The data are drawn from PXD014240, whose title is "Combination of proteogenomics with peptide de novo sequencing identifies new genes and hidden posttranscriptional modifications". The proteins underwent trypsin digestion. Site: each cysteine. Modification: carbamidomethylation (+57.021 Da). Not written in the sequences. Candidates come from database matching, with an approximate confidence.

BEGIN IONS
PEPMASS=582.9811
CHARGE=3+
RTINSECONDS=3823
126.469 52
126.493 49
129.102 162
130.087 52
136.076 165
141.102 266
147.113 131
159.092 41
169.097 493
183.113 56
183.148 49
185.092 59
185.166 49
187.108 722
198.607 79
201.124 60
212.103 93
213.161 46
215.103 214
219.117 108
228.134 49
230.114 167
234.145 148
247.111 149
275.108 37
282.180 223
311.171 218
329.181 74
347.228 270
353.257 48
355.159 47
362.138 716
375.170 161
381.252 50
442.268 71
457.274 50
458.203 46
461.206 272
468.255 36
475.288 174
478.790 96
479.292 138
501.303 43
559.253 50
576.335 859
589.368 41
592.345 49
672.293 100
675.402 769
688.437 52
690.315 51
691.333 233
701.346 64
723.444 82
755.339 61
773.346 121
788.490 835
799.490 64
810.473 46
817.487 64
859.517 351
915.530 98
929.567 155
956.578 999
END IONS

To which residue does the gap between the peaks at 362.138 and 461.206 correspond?
Measured gap 99.068 versus residue mass 99.068: a match to valine (V).

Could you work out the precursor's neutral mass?
Using (m/z − 1.00728) × 3, the mass is 1745.921 Da.

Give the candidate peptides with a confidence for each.
#1 DVM(ox)VQTTPALVTQLSK (confidence 99%)

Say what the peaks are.
147.113 = y1, 234.145 = y2, 347.228 = y3, 475.288 = y4, 576.335 = y5, 675.402 = y6, 788.490 = y7, 859.517 = y8, 956.578 = y9, 478.790 = y9++, 215.103 = b2, 362.138 = b3, 461.206 = b4, 690.315 = b6, 129.102 = y1-H2O, 130.087 = y1-NH3, 457.274 = y4-H2O, 773.346 = b7-H2O, 187.108 = a2, 141.102 = int(PA-CO), 169.097 = int(PA), 183.113 = int(VT-H2O), 185.166 = int(LV-CO), 201.124 = int(VT), 212.103 = int(QT-H2O), 213.161 = int(LV), 219.117 = int(VM(ox)-CO), 228.134 = int(VQ), 230.114 = int(QT), 247.111 = int(VM(ox)), 282.180 = int(PAL), 311.171 = int(VQT-H2O), 329.181 = int(VQT), 375.170 = int(M(ox)VQ), 381.252 = int(PALV), 442.268 = int(LVTQ)